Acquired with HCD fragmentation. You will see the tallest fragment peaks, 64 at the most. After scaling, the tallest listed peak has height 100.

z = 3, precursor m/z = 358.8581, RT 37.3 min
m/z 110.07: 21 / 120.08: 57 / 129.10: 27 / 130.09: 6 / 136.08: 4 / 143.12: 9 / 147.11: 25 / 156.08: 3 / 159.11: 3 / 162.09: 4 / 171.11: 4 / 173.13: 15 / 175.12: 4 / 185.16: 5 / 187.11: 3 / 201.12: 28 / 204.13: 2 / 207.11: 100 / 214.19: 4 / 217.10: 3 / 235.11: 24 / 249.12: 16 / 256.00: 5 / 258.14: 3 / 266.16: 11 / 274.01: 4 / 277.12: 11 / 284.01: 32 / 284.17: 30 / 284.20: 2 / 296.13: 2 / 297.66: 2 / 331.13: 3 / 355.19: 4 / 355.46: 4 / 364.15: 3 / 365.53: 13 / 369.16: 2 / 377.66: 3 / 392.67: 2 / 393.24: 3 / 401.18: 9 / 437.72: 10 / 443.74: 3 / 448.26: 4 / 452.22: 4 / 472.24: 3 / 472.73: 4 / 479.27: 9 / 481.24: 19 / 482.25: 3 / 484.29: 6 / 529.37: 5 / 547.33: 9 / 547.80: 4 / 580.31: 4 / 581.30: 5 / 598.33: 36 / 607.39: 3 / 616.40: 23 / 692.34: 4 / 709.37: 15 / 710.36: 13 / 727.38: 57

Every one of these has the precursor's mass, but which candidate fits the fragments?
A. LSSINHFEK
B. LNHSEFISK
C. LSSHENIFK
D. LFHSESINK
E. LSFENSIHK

E - LSFENSIHK.

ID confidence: 0.99
Assigned peaks:
- 110.07: imm H
- 120.08: imm F
- 129.10: y1-H2O
- 130.09: y1-NH3
- 147.11: y1
- 173.13: a2
- 201.12: b2
- 207.11: internal SF-CO
- 217.10: internal SF-H2O
- 235.11: internal SF
- 249.12: internal FE-CO
- 266.16: y2-H2O
- 277.12: internal FE
- 284.17: y2
- 331.13: internal ENS
- 355.19: y6-H2O++
- 364.15: internal SFE
- 437.72: y7++
- 452.22: internal NSIH
- 472.24: y8-H2O++
- 472.73: y8-NH3++
- 481.24: y8++
- 484.29: y4
- 581.30: y5-NH3
- 598.33: y5
- 709.37: y6-H2O
- 727.38: y6